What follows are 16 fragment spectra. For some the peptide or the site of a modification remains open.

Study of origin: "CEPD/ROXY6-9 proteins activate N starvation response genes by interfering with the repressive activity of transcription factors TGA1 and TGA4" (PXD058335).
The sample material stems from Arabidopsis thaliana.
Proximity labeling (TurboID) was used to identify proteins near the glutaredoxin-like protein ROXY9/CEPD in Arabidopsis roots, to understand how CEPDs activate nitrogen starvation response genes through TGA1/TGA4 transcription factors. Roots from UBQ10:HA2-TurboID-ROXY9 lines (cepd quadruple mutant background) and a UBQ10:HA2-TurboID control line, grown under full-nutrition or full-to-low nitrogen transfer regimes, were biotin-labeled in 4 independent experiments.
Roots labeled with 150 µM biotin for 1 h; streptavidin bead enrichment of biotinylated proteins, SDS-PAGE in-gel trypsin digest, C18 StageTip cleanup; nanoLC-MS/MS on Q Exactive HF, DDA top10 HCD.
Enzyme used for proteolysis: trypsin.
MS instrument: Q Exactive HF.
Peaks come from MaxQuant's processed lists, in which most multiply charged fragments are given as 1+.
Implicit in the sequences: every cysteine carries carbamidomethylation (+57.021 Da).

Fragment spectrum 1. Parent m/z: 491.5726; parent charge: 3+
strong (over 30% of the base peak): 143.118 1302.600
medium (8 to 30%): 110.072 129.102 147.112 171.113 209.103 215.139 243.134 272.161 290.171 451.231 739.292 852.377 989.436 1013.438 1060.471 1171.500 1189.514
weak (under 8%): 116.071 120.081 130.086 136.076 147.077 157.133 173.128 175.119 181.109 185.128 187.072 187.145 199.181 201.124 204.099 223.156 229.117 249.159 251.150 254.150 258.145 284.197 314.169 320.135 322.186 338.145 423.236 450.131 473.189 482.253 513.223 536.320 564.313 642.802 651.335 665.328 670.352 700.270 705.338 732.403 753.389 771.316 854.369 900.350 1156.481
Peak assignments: y1+ (147.11); y2+ (290.17); y6+ (739.29); y7+ (852.38); y8+ (989.44); y9+ (1060.47); y10+ (1189.51); y11+ (1302.60); b2+ (171.11); b3+ (284.20); y1-H2O+ (129.10); y1-NH3+ (130.09); y2-H2O+ (272.16); y10-H2O+ (1171.50); y11-H2O++ (642.80); a2+ (143.12); internal LS-CO (173.13); internal AH-CO (181.11); internal LS (201.12); internal AH (209.10); internal LE-CO (215.14); internal HL-CO (223.16); internal LE (243.13); internal HL (251.15); internal LEA (314.17); internal EAH-H2O (320.14); internal AHL (322.19); internal EAH (338.15); internal SSCD (450.13); internal LEAH (451.23); imm H (110.07)
Putative peptide: GILEAHLSSCDE(me)K (prob. 0.90)

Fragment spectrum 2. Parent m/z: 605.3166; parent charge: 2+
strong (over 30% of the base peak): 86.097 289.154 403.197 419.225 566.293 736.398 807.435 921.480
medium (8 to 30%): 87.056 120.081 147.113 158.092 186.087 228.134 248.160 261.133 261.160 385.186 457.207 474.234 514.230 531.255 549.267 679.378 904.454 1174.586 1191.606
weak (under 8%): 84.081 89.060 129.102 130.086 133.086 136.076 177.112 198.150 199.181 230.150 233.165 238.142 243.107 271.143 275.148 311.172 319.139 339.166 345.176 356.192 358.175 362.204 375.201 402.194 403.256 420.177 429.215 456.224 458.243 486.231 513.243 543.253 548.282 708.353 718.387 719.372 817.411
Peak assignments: y1+ (147.11); y2+ (248.16); y3+ (362.20); y4+ (419.23); y5+ (566.29); y6+ (679.38); y7+ (736.40); y8+ (807.44); y9+ (921.48); b2+ (289.15); b3+ (403.20); b4+ (474.23); b5+ (531.26); y1-H2O+ (129.10); y1-NH3+ (130.09); y2-H2O+ (230.15); y3-NH3+ (345.18); y4-NH3+ (402.19); y5-H2O+ (548.28); y5-NH3+ (549.27); y7-H2O+ (718.39); y7-NH3+ (719.37); y9-NH3+ (904.45); b2-H2O+ (271.14); b3-H2O+ (385.19); b4-H2O+ (456.22); b4-NH3+ (457.21); b5-H2O+ (513.24); b5-NH3+ (514.23); a2+ (261.16); a3+ (375.20); internal NA-CO (158.09); internal NA (186.09); internal LN (228.13); internal NAG (243.11); internal FGN (319.14); internal LNAG (356.19); imm K-NH3 (84.08); imm L/I (86.10); imm N (87.06); imm F (120.08)
Putative peptide: (fo)-FLNAGIFGNTK (prob. 0.75)

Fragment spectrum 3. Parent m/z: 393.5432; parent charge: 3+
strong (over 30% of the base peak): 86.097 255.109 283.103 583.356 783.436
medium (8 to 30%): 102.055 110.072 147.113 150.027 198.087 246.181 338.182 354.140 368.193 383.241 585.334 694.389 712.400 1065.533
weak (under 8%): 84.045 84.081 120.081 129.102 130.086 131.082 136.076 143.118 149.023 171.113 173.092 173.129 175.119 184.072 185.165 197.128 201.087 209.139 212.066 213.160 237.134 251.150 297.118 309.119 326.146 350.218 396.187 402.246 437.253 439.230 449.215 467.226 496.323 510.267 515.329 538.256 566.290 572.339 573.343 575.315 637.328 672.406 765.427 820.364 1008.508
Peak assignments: y1+ (147.11); y2+ (246.18); y3+ (383.24); y4+ (496.32); y5+ (583.36); y6+ (712.40); y7+ (783.44); y10+ (1008.51); y11+ (1065.53); b2+ (171.11); b5+ (396.19); b6+ (467.23); y1-H2O+ (129.10); y1-NH3+ (130.09); y6-H2O+ (694.39); y7-H2O+ (765.43); b6-H2O+ (449.22); a2+ (143.12); a5+ (368.19); a6+ (439.23); internal AE-CO (173.09); internal AE (201.09); internal HV-CO (209.14); internal GD(-h2o)G (212.07); internal HV (237.13); internal LH (251.15); internal GD(-h2o)GA (283.10); internal D(-h2o)GAA (297.12); internal SLH (338.18); internal LHV (350.22); internal SLHV (437.25); imm E-H2O (84.05); imm K-NH3 (84.08); imm L/I (86.10); imm E (102.06); imm H (110.07)
Putative peptide: LGD(-h2o)GAAESLHVK (prob. 0.85)

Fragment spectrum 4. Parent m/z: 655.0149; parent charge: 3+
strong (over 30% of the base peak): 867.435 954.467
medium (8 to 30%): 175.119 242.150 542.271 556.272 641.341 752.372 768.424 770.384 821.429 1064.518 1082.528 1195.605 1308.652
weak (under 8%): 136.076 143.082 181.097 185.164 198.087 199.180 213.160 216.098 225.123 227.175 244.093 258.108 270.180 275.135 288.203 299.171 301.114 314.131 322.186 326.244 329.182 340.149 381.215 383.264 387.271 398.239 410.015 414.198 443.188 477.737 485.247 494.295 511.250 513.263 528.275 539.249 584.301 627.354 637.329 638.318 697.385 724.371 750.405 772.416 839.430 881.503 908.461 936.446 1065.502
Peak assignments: y1+ (175.12); y2+ (322.19); y3+ (485.25); y4+ (542.27); y5+ (641.34); y6+ (770.38); y7+ (867.44); y8+ (954.47); y8++ (477.74); y9+ (1082.53); y10+ (1195.61); b2+ (143.08); b3+ (258.11); b5+ (443.19); b6+ (556.27); b8+ (768.42); b9+ (881.50); y6-H2O+ (752.37); y8-H2O+ (936.45); y9-H2O+ (1064.52); y9-NH3+ (1065.50); b6-NH3+ (539.25); b7-H2O+ (637.33); b7-NH3+ (638.32); b8-H2O+ (750.41); a6+ (528.28); internal LV-CO (185.16); internal QS-H2O (198.09); internal IL-CO (199.18); internal LV (213.16); internal QS (216.10); internal IL (227.18); internal LQ (242.15); internal DQ (244.09); internal GLV (270.18); internal QGL (299.17); internal DQG (301.11); internal SPT(fo) (314.13); internal LVI (326.24); internal LQS (329.18); internal GLVI (383.26); internal QGLV (398.24); internal DQGL (414.20); imm Y (136.08)
Putative peptide: AADQGLVILQSPT(fo)VGYFR (prob. 0.90)

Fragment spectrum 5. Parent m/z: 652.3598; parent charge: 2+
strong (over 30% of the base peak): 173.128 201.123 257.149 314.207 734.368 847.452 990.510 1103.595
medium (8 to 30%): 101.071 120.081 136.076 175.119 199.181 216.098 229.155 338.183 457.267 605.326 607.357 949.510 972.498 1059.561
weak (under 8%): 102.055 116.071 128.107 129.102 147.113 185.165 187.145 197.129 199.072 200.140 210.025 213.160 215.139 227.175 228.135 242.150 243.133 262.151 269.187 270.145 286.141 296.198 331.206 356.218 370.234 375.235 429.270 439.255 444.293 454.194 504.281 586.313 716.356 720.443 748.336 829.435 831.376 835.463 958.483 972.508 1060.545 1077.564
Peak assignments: y1+ (175.12); y2+ (262.15); y3+ (375.24); y4+ (504.28); y5+ (605.33); y6+ (734.37); y7+ (847.45); y8+ (990.51); y9+ (1103.60); b2+ (201.12); b3+ (314.21); b4+ (457.27); y6-H2O+ (716.36); y7-H2O+ (829.44); y8-H2O+ (972.50); b3-H2O+ (296.20); b4-H2O+ (439.26); a2+ (173.13); a4+ (429.27); internal VL-CO (185.17); internal VL (213.16); internal LE-CO (215.14); internal LE(me)-CO (229.16); internal LE (243.13); internal LE(me) (257.15); internal VLE(me) (356.22); internal LE(me)L (370.23); imm E (102.06)
Putative peptide: TVLE(me)LETELSR (prob. 0.90)

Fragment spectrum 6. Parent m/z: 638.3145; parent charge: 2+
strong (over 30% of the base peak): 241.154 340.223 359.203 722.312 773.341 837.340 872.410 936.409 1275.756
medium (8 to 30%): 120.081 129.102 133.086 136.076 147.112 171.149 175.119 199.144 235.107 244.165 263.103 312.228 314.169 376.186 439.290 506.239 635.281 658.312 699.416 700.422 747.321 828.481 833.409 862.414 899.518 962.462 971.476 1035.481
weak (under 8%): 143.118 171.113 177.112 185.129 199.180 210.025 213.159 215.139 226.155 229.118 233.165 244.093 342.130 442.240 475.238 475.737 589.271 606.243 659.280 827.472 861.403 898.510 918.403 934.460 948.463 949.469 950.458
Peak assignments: y1+ (175.12); y3+ (359.20); y4+ (506.24); y5+ (635.28); y6+ (722.31); y7+ (837.34); y8+ (936.41); y9+ (1035.48); b2+ (241.15); b3+ (340.22); b4+ (439.29); y4-CH4SO+ (442.24); y6-CH4SO+ (658.31); y7-CH4SO+ (773.34); y8-CH4SO+ (872.41); y8-H2O+ (918.40); y9-CH4SO+ (971.48); a2+ (213.16); a3+ (312.23); internal VV-CO (171.15); internal VV (199.14); internal VVD (314.17)
Putative peptide: (fo)-IVVVDSEM(ox)PSR (prob. 0.85)

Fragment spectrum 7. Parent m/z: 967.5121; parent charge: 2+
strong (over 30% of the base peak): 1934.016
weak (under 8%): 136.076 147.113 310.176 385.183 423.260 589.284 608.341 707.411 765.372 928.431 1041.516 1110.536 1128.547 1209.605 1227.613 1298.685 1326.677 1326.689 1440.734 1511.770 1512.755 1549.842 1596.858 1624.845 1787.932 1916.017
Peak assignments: y1+ (147.11); y2+ (310.18); y3+ (423.26); y6+ (608.34); y7+ (707.41); y14+ (1549.84); b3+ (385.18); b6+ (765.37); b7+ (928.43); b8+ (1041.52); b9+ (1128.55); b10+ (1227.61); b11+ (1326.69); b13+ (1440.73); b14+ (1511.77); b15+ (1624.85); b9-H2O+ (1110.54); b10-H2O+ (1209.61); a11+ (1298.69); a15+ (1596.86); precursor+ (1934.02); imm Y (136.08)
Putative peptide: (fo)-AERPPWYLSVVGGALYK (prob. 0.75)

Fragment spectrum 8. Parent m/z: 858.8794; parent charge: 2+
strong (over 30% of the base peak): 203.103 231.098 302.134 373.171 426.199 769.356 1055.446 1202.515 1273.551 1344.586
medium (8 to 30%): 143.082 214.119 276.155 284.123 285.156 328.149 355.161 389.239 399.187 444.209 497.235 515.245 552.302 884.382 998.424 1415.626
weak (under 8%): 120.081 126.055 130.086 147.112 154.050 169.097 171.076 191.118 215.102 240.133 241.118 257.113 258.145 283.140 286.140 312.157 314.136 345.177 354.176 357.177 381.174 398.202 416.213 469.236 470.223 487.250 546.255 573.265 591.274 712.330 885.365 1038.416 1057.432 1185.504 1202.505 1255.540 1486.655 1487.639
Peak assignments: y1+ (147.11); y2+ (276.16); y3+ (389.24); y4+ (552.30); y5+ (712.33); y6+ (769.36); y7+ (884.38); y8+ (998.42); y9+ (1055.45); y10+ (1202.52); y11+ (1273.55); y12+ (1344.59); y13+ (1415.63); y14+ (1486.66); b2+ (231.10); b3+ (302.13); b4+ (373.17); b5+ (444.21); b6+ (515.25); y1-NH3+ (130.09); y2-H2O+ (258.15); y9-NH3+ (1038.42); y11-H2O+ (1255.54); b3-H2O+ (284.12); b4-H2O+ (355.16); b5-H2O+ (426.20); b6-H2O+ (497.24); a2+ (203.10); a4+ (345.18); a5+ (416.21); a6+ (487.25); internal AA (143.08); internal AAA (214.12); internal E(me)A (215.10); internal AAAA (285.16); internal E(me)AA (286.14); internal E(me)AAA (357.18); imm F (120.08)
Putative peptide: SE(me)AAAAFGNDGCYLEK (prob. 0.90)

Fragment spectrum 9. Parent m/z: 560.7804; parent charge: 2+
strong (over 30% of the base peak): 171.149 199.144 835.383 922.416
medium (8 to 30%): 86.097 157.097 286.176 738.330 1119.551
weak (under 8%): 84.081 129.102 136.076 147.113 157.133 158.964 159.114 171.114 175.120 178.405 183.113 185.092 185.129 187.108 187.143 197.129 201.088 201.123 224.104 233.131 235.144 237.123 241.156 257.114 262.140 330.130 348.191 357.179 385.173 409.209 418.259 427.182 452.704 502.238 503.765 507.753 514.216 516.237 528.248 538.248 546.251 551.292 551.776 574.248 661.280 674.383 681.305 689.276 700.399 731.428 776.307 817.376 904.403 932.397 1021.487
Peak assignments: y1+ (147.11); y2+ (262.14); y3+ (409.21); y4+ (538.25); y5+ (681.31); y6+ (738.33); y7+ (835.38); y8+ (922.42); y9+ (1021.49); b2+ (199.14); b3+ (286.18); y1-H2O+ (129.10); y7-H2O+ (817.38); y8-H2O+ (904.40); y8-H2O++ (452.70); y9-H2O++ (502.24); a2+ (171.15); precursor-H2O++ (551.78); internal SP-CO (157.10); internal VS-CO (159.11); internal SP (185.09); internal VS (187.11); internal GE(me) (201.09); internal GE(me)E (330.13); internal SPGE(me) (385.17); internal PGE(me)E (427.18); internal PGE(me)EF (574.25); internal PGE(me)EFD (689.28); imm K-NH3 (84.08)
Putative peptide: VVSPGE(me)EFDK (prob. 0.85)

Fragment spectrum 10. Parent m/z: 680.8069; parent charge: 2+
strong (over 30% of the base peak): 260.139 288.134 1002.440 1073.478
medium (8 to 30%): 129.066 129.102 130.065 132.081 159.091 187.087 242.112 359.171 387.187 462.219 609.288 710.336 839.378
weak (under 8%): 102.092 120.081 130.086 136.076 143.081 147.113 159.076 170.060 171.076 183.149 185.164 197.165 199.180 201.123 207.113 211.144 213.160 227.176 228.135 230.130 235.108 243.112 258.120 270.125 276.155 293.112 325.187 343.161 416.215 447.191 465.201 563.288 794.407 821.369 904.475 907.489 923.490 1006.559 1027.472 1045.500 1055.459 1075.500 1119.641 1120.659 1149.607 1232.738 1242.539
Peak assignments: y1+ (147.11); y2+ (276.16); y4+ (462.22); y5+ (609.29); y6+ (710.34); y7+ (839.38); y8+ (1002.44); y9+ (1073.48); b2+ (288.13); b3+ (359.17); y1-H2O+ (129.10); y1-NH3+ (130.09); y3-H2O+ (387.19); y7-H2O+ (821.37); y9-H2O+ (1055.46); y10-NH3+ (1242.54); b2-H2O+ (270.13); a2+ (260.14); internal AY-CO (207.11); internal AY (235.11); internal YE (293.11); internal AYET (465.20); imm F (120.08); imm Y (136.08); imm W (159.09)
Putative peptide: TWAYETFGT(fo)EK (prob. 0.90)

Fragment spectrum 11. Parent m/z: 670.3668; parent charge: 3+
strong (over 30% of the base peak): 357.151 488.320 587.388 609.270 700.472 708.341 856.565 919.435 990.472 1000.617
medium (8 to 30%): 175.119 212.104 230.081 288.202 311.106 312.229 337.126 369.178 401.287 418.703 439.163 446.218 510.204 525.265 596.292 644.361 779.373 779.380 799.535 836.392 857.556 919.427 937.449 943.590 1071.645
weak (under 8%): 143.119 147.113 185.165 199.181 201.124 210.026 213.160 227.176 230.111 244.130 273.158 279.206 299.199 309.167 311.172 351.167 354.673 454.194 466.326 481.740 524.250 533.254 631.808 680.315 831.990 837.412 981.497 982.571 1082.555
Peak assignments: y1+ (175.12); y2+ (288.20); y3+ (401.29); y4+ (488.32); y5+ (587.39); y6+ (700.47); y7+ (799.54); y8+ (856.57); y9+ (943.59); y10+ (1000.62); y11+ (1071.65); b2+ (311.11); b3+ (439.16); b4+ (510.20); b5+ (609.27); b6+ (708.34); b7+ (779.37); b8+ (836.39); b9+ (937.45); b9-H2O+ (919.44); b10-H2O+ (990.47); internal VL-CO (185.17); internal LL-CO (199.18); internal SL (201.12); internal VL (213.16); internal LL (227.18); internal SGV (244.13); internal VLV (312.23)
Putative peptide: YM(ox)QAVVAGTAGSGVLVSLLR with an M+1 precursor (prob. 0.99)

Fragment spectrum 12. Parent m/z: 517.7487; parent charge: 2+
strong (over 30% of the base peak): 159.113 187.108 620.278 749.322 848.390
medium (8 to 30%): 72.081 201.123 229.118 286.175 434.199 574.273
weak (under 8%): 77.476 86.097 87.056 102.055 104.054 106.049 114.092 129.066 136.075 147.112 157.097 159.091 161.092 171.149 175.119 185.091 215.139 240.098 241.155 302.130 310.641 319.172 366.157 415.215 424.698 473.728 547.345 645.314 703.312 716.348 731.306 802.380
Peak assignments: y1+ (175.12); y3+ (319.17); y4+ (434.20); y5+ (620.28); y5++ (310.64); y6+ (749.32); y7+ (848.39); y7++ (424.70); b2+ (187.11); b3+ (286.18); b4+ (415.22); y5-NH3++ (302.13); y6-H2O+ (731.31); y6-H2O++ (366.16); a2+ (159.11); internal VE-CO (201.12); internal VE (229.12); imm V (72.08); imm E (102.06); imm W (159.09)
Putative peptide: SVVEWS(fo)GSR (prob. 0.85)

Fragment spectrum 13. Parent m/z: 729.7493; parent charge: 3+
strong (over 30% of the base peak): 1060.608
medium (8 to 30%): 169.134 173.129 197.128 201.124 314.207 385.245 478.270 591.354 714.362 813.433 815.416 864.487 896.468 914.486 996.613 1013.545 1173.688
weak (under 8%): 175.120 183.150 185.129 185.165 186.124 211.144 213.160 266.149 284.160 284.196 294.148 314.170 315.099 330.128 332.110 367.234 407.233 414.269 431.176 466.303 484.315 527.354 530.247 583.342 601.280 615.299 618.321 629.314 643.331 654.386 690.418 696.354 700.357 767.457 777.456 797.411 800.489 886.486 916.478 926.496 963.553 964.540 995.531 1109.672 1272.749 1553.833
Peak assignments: y2+ (294.15); y3+ (407.23); y4+ (478.27); y5+ (591.35); y6+ (690.42); y7+ (777.46); y8+ (864.49); y9+ (963.55); y10+ (1060.61); y11+ (1173.69); y12+ (1272.75); b2+ (201.12); b3+ (314.21); b4+ (385.25); b5+ (484.32); b8+ (815.42); b9+ (914.49); b10+ (1013.55); y4-CH4SO+ (414.27); y5-CH4SO+ (527.35); y8-CH4SO+ (800.49); y10-CH4SO+ (996.61); b4-H2O+ (367.23); b5-H2O+ (466.30); b8-H2O+ (797.41); b9-H2O+ (896.47); a2+ (173.13); a9+ (886.49); internal PV-CO (169.13); internal LP-CO (183.15); internal LA (185.13); internal VL-CO (185.17); internal PV (197.13); internal LP (211.14); internal VL (213.16); internal PVS-H2O (266.15); internal PVS (284.16); internal VLA (284.20); internal DVV (314.17); internal DDV (330.13); internal TDD (332.11); internal VTDD (431.18); internal PVSSVL (583.34)
Putative peptide: TVLAVTDDVVLPVSSVLAIM(ox)K with an M+1 precursor (prob. 0.99)

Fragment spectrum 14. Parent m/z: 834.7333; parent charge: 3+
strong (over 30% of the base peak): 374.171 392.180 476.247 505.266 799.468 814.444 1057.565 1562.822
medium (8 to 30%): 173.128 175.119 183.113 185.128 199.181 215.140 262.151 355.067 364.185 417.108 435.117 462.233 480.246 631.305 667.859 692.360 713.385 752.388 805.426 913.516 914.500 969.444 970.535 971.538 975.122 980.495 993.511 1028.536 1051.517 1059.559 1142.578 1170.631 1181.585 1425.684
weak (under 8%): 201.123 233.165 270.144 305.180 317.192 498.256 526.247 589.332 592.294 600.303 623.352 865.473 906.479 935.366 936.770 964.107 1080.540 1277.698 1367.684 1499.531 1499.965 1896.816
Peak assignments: y3+ (305.18); y8+ (805.43); y9+ (906.48); y10+ (993.51); y11+ (1080.54); y12+ (1181.59); y14+ (1367.68); b4+ (435.12); b9+ (935.37)
Putative peptide: (fo)-M(ox)SGDLSSNVTVSVTSSTISSNVASK (prob. 0.30); M(ox)S(fo)GDLSSNVTVSVTSSTISSNVASK (prob. 0.10)
Positional isomers that this scan does not fully resolve.

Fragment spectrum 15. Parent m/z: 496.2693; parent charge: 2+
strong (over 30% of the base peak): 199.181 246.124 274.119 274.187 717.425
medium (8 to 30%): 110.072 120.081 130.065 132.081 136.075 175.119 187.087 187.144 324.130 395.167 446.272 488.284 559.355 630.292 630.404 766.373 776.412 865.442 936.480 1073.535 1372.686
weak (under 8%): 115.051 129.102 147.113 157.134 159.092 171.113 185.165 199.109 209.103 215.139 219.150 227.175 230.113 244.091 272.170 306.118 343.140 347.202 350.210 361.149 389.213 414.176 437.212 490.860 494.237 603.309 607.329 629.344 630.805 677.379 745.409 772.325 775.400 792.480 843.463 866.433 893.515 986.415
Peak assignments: y1+ (175.12); y3+ (347.20); y4+ (446.27); y5+ (559.36); y7+ (717.43); b2+ (274.12); b3+ (361.15); y7-H2O++ (350.21); b3-H2O+ (343.14); b4-H2O+ (414.18); a2+ (246.12); imm W (159.09)
Putative peptide: SWSAIVTAR with an M+1 precursor (prob. 0.99)

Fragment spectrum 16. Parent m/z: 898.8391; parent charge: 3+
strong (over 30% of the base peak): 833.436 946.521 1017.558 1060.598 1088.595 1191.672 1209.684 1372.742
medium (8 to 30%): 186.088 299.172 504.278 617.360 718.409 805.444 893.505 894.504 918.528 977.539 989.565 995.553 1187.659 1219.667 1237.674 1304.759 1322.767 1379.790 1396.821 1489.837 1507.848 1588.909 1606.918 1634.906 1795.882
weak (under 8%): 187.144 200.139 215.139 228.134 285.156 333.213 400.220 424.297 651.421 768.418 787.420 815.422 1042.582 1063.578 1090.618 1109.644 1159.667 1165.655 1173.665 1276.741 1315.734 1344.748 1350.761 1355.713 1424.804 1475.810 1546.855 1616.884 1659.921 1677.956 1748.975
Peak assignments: no assignments
Putative peptide: unidentified